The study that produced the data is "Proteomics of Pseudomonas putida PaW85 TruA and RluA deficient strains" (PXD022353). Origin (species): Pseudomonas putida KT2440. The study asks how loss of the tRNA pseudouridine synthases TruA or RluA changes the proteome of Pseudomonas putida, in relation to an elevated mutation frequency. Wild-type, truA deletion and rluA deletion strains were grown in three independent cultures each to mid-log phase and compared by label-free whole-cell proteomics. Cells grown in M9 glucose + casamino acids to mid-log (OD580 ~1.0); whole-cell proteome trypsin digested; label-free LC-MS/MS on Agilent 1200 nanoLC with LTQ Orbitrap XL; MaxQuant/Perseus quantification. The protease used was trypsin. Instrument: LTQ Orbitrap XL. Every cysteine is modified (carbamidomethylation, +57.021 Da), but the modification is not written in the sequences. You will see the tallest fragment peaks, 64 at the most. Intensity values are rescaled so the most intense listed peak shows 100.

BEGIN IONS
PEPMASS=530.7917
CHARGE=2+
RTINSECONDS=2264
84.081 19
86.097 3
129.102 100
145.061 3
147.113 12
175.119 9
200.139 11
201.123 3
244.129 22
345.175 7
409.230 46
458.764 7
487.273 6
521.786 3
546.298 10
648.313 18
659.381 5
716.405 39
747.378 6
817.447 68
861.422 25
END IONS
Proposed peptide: SGVTGIARGDK (99%)
Modifications: none | Molecular formula: C43H77N15O16 | Precursor error: +1.5 ppm | Matched intensity: 84% | Backbone bonds with an ion: 7 of 10 | Organism: Pseudomonas putida | Neutral mass: 1059.569 Da | Residues the ladder does not order: A7-D10
Annotation: immonium K-NH3 (84.08), immonium L/I (86.10), y1-H2O (129.10), b2 (145.06), y1 (147.11), internal-VT (201.12), b3 (244.13), b4 (345.18), y8++ (409.23), y9++ (458.76), y10++ (487.27), precursor-H2O++ (521.79), y5 (546.30), y6 (659.38), y7 (716.41), y8 (817.45)